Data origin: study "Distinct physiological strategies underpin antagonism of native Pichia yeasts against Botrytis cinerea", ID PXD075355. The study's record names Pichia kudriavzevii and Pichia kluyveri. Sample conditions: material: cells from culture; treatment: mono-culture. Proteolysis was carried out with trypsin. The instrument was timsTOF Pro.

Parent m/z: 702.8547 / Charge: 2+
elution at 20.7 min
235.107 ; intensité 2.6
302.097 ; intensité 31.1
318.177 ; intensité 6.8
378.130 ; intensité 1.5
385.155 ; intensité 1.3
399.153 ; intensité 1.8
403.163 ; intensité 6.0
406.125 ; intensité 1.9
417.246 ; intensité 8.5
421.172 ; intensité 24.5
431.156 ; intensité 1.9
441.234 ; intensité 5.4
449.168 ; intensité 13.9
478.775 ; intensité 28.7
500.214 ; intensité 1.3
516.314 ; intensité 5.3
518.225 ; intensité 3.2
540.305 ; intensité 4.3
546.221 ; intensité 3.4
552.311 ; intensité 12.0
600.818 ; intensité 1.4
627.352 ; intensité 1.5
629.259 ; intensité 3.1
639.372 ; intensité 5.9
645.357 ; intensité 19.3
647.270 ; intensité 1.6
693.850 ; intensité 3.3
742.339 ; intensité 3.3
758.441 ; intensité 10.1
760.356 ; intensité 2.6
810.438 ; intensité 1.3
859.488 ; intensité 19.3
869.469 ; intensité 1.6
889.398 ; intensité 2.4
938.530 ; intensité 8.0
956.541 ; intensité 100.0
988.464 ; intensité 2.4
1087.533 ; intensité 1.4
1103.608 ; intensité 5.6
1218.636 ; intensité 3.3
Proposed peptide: ADDFPTIEVVGNK
Assignment confidence: firm
Bond coverage: 9 of 12
Order not shown by the fragments: A1-D2, G11-K13
Explained peaks: b3 (302.097), y3 (318.177), internal-DDF (378.130), y4 (417.246), a4 (421.172), b4-H2O (431.156), internal-PTIE (441.234), b4 (449.168), y9^2 (478.775), y5 (516.314), a5 (518.225), internal-PTIEV (540.305), b5 (546.221), y10^2 (552.311), y11-H2O^2 (600.818), y6-H2O (627.352), b6-H2O (629.259), internal-PTIEVV (639.372), y6 (645.357), b6 (647.270), precursor-H2O^2 (693.850), b7-H2O (742.339), y7 (758.441), b7 (760.356), y8 (859.488), b8 (889.398), y9-H2O (938.530), y9 (956.541), b9 (988.464), b10 (1087.533), y10 (1103.608), y11 (1218.636)